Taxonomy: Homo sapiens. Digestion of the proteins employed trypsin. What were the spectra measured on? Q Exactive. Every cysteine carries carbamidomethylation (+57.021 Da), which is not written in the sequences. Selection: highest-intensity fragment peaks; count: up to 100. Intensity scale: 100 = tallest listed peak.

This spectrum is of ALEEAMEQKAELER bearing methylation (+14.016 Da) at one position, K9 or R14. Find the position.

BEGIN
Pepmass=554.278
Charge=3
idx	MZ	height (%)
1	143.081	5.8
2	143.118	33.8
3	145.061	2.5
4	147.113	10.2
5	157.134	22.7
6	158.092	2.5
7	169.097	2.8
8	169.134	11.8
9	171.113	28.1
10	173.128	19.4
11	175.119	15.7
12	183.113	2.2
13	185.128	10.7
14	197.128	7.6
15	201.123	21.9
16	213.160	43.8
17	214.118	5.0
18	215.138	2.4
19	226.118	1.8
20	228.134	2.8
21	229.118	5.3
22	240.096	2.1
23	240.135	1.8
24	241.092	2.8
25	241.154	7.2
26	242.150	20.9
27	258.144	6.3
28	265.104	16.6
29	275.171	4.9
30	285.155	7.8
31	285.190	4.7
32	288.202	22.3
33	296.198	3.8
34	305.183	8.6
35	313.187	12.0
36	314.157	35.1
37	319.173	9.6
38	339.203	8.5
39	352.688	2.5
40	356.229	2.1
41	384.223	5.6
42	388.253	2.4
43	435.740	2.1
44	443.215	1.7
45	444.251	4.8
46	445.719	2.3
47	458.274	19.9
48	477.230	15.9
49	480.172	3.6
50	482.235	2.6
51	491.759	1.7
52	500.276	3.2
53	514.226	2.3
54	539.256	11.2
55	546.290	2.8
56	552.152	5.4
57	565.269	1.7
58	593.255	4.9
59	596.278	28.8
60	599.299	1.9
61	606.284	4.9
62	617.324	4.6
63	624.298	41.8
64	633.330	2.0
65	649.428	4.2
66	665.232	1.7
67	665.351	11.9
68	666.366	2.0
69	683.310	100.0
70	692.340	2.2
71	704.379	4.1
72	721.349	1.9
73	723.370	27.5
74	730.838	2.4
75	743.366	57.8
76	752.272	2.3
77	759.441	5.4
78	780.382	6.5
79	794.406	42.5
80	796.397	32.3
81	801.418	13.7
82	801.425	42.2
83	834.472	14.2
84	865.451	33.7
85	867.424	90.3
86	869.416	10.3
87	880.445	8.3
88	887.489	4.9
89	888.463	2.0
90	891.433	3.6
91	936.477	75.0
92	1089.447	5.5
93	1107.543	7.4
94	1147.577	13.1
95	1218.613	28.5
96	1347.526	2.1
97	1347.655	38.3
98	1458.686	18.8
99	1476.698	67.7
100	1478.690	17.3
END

y1 at 175.119, y4 at 546.290 and y5 at 617.324 can be explained by K9 but not by R14. Modification site K9, peptide ALEEAMEQK[Methyl]AELER.

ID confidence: fairly confident, 90%
Annotation:
a2 157.134
y1-NH3 158.092
y1 175.119
b2 185.128
y7-NH3^2 435.740
b4 443.215
y7^2 444.251
y4 546.290
y5 617.324
y6 759.441
y7 887.489
y9 1147.577
y10 1218.613
y11 1347.655
y12-H2O 1458.686
y12 1476.698